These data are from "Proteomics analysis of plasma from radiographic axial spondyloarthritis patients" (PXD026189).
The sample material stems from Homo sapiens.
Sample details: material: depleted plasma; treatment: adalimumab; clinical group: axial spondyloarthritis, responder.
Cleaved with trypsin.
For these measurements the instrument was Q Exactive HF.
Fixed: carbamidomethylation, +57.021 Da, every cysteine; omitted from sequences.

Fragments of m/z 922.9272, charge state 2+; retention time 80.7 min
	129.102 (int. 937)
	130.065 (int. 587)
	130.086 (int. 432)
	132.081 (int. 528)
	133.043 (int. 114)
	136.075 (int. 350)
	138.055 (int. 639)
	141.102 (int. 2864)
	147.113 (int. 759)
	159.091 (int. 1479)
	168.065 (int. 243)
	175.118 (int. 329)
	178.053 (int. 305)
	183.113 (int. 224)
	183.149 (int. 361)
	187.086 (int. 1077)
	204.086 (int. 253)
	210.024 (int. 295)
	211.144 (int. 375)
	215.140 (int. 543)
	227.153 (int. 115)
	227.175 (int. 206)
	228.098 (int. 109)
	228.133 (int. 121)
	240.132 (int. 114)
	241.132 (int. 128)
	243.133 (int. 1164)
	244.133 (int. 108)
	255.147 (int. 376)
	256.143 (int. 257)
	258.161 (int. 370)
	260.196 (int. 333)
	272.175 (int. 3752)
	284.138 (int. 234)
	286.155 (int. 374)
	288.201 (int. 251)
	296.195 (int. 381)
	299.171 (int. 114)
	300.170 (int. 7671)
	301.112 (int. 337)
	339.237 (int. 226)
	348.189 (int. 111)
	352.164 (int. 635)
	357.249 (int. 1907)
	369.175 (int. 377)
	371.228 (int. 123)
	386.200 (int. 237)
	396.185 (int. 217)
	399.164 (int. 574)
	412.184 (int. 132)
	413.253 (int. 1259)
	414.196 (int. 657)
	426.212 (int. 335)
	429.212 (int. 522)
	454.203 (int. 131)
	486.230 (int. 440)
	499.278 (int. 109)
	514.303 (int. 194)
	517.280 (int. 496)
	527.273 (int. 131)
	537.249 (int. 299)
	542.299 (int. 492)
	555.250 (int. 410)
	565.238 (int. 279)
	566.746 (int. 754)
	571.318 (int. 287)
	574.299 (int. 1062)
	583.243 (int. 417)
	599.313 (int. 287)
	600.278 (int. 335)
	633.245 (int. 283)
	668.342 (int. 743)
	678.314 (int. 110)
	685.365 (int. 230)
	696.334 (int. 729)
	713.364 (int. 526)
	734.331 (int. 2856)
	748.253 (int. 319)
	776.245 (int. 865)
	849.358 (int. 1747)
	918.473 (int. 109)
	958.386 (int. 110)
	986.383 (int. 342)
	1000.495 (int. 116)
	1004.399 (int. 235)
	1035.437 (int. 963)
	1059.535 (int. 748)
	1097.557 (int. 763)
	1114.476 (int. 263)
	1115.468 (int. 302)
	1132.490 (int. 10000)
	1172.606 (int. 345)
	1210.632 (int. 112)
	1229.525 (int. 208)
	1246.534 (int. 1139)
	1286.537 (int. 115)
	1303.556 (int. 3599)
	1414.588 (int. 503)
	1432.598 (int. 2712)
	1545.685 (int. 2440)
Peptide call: LWLEGNPWDCGCPLK - 99%
Molecular formula: C83H121N21O23S2; Calculated monoisotopic mass: 1843.8386 Da; Mass error: +0.7 ppm; Bonds covered: 13 of 14; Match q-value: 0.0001
Annotated peaks:
129.102 → y1-18
130.086 → y1-17
133.043 → imm. C(cam)
147.113 → y1
159.091 → imm. W
183.149 → int PL-28
211.144 → int PL
215.140 → int LE-28
243.133 → int LE
256.143 → int PW-28
260.196 → y2
272.175 → a2
284.138 → int PW
300.170 → b2
301.112 → int EGN
339.237 → y3-18
357.249 → y3
399.164 → int PWD
413.253 → b3
414.196 → int LEGN
429.212 → int WLE
486.230 → int WLEG
514.303 → a4
517.280 → y4
542.299 → b4
566.746 → y9(2+)
574.299 → y5
599.313 → b5
685.365 → a6
696.334 → b6-17
713.364 → b6
734.331 → y6
776.245 → int PWDCGC
849.358 → y7
1035.437 → y8
1114.476 → y9-18
1115.468 → y9-17
1132.490 → y9
1246.534 → y10
1286.537 → y11-17
1303.556 → y11
1414.588 → y12-18
1432.598 → y12
1545.685 → y13